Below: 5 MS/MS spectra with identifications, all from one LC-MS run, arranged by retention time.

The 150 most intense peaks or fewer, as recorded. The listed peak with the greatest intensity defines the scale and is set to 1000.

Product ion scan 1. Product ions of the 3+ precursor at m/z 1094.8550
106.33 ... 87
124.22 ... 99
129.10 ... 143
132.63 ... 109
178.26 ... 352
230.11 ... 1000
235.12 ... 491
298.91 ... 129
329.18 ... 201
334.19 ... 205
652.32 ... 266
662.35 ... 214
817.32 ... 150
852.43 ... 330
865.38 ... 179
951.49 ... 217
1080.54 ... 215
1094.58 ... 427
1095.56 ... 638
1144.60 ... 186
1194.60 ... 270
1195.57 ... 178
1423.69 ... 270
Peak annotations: 230.11 [b2] | 235.12 [internal-PH] | 852.43 [y7] | 1194.60 [y10] | 1423.69 [y12] | 652.32 [y5] | 951.49 [y8] | 1080.54 [y9] | 662.35 [b6] | 334.19 [internal-VPH] | 329.18 [b3] | 129.10 [y1-18]
Peptide: TQVPHVYTMSPTKEEMTQNEVSITC[+71.0371]MVK
ID confidence: 0.90

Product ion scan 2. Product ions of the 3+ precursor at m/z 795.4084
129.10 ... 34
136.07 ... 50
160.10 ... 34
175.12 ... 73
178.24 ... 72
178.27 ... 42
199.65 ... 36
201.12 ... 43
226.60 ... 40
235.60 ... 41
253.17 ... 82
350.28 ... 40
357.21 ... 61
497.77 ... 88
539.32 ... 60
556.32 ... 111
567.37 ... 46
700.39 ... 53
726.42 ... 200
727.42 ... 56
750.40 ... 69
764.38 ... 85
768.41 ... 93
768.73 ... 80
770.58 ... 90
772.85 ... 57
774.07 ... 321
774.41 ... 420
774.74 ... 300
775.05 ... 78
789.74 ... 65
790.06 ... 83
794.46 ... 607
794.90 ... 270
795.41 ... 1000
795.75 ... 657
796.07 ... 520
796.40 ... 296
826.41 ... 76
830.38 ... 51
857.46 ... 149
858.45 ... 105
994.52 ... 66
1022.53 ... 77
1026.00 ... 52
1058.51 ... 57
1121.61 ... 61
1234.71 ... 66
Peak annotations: 795.41 [precursor(3+)] | 795.75 [precursor(3+)+i] | 774.41 [precursor-64(3+)+i] | 774.07 [precursor-64(3+)] | 774.74 [precursor-64(3+)+2i] | 726.42 [y7] | 857.46 [y8] | 556.32 [y5] | 497.77 [y9(2+)] | 764.38 [b13(2+)] | 175.12 [y1] | 994.52 [y9] | 789.74 [precursor-17(3+)] | 727.42 [y7+i]
Peptide: IRPFLAGWTNM(+15.99)SHMGLPQGVR
ID confidence: 0.90
Molecular formula: C106H166N32O27S2
Explained intensity: 50%

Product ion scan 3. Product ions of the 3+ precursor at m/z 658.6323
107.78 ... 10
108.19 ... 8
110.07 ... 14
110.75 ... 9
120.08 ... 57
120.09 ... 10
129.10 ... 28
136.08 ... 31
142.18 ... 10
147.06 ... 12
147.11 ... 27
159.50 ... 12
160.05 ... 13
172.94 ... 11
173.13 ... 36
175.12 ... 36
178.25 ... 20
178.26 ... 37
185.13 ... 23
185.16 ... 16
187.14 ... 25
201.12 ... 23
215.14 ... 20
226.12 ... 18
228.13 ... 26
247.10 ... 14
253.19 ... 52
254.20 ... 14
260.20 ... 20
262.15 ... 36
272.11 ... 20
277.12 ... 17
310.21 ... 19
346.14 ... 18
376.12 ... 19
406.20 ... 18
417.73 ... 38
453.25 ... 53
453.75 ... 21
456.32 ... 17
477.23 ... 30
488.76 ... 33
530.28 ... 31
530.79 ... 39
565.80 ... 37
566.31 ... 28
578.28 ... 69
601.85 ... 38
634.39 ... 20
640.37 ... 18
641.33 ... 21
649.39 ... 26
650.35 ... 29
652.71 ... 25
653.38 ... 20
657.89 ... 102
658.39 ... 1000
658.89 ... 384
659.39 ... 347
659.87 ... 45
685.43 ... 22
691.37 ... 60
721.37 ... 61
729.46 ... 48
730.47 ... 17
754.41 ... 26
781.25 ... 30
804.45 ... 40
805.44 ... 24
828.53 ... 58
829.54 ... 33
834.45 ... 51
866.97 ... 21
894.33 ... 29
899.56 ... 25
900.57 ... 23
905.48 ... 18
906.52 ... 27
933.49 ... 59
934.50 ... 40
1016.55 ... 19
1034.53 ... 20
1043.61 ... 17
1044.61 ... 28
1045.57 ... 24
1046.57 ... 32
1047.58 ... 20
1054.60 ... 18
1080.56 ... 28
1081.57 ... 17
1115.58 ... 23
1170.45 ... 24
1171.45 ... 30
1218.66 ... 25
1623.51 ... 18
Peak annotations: 578.28 [y6] | 691.37 [y7] | 933.49 [y9] | 120.08 [immonium F] | 804.45 [y8] | 934.50 [y9+i] | 477.23 [y5] | 781.25 [b7] | 1171.45 [b10+i] | 894.33 [b8] | 129.10 [y1-18] | 1080.56 [y10] | 147.11 [y1] | 1170.45 [b10] | 406.20 [y4] | 1081.57 [y10+i]
Peptide: TGC[+71.0371]GEM[+15.9949]DLFEILTAGSDK
ID confidence: 0.90

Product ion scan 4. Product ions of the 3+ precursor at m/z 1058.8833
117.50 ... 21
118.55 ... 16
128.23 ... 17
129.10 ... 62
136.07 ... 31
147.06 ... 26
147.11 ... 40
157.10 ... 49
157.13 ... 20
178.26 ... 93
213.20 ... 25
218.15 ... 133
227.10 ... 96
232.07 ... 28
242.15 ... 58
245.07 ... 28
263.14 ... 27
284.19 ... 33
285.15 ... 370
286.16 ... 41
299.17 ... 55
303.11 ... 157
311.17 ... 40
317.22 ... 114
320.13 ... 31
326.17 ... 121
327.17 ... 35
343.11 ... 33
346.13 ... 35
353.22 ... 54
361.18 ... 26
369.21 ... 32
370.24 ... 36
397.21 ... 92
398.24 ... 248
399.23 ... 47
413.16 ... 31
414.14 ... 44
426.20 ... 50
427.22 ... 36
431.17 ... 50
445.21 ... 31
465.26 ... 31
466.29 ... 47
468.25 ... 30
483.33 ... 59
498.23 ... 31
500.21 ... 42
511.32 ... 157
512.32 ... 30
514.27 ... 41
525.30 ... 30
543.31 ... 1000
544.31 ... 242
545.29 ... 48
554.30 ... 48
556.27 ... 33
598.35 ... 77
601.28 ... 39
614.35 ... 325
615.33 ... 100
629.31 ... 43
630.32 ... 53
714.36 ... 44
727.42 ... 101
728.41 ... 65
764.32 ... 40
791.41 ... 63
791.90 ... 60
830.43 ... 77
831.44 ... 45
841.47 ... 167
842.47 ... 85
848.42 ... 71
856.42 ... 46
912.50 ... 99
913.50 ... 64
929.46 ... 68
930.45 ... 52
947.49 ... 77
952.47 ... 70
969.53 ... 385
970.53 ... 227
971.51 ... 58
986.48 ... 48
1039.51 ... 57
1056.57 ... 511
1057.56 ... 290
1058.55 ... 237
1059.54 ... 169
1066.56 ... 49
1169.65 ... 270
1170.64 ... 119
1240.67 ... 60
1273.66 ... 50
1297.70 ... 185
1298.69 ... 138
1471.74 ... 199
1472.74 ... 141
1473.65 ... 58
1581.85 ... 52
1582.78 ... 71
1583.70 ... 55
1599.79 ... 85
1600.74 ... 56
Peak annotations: 543.31 [y5] | 1056.57 [y11] | 969.53 [y10] | 285.15 [b3] | 614.35 [y6] | 1057.56 [y11+i] | 1169.65 [y12] | 398.24 [b4] | 544.31 [y5+i] | 970.53 [y10+i] | 1471.74 [y15] | 1297.70 [y14] | 841.47 [y8] | 303.11 [internal-QC[+71.0371]] | 511.32 [b5] | 1472.74 [y15+i] | 1298.69 [y14+i] | 218.15 [y2] | 326.17 [internal-PEV] | 317.22 [y3] | 727.42 [y7] | 912.50 [y9] | 227.10 [internal-PE] | 397.21 [internal-APEV] | 1599.79 [y16] | 598.35 [b6] | 830.43 [b8-18] | 947.49 [b9] | 1582.78 [y16-17] | 848.42 [y17-17(2+)] | 913.50 [y9+i] | 791.41 [y16-18(2+)] | 129.10 [a2] | 791.90 [y16-17(2+)] | 1240.67 [y13] | 242.15 [internal-QL] | 1039.51 [y11-17] | 299.17 [y6-17(2+)] | 157.10 [b2] | 831.44 [b8-18+i] | 286.16 [b3+i] | 147.11 [y1] | 370.24 [a4] | 327.17 [internal-PEV+i] | 284.19 [internal-LGI] | 136.07 [immonium Y] | 525.30 [y5-18] | 512.32 [b5+i] | 245.07 [internal-DE] | 263.14 [internal-YV]
Peptide: GVQLLSSYVTDELGIQC[+71.0371]GALSGANLAPEVAK
ID confidence: 0.90

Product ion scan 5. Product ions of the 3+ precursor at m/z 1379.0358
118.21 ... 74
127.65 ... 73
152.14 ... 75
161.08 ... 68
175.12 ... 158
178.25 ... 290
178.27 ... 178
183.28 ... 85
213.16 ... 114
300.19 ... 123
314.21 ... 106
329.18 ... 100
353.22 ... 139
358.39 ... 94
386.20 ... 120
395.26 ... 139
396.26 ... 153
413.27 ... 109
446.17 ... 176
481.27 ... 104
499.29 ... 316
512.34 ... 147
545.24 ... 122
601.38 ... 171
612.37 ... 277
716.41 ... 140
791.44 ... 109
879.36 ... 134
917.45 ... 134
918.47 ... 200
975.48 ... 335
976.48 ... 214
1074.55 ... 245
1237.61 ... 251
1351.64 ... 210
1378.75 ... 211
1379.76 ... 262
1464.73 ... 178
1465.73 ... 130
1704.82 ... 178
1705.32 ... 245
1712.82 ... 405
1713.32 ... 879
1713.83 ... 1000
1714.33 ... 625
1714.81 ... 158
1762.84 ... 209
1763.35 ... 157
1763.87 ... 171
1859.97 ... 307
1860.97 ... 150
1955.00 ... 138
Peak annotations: 1713.83 [y32(2+)+2i] | 1713.32 [y32(2+)+i] | 1714.33 [y32(2+)+3i] | 1712.82 [y32(2+)] | 975.48 [y9] | 499.29 [b5] | 612.37 [b6] | 1237.61 [y11] | 1074.55 [y10] | 976.48 [y9+i] | 1351.64 [y12] | 918.47 [y8] | 1464.73 [y13] | 601.38 [y5] | 175.12 [y1] | 716.41 [y6] | 1465.73 [y13+i] | 386.20 [b4] | 413.27 [internal-SLIV] | 314.21 [internal-SLI] | 481.27 [b5-18]
Peptide: VAQSLIVPTNTGNMYTASVYAAFASLLNYVGSDDLQGKR
ID confidence: 0.90
Molecular formula: C183H288N48O59S
Explained intensity: 57%

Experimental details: Yeast (Saccharomyces cerevisiae) strains expressing HA-tagged Tom40 or a Tom40-18 variant were compared with a pdr5-deletion strain carrying the empty p426-ADH vector, four replicates each. The design likely probes proteins associated with the mitochondrial outer membrane translocase Tom40. Experimental condition: organism: Saccharomyces cerevisiae. The protease here was trypsin. The method of fragmentation was HCD.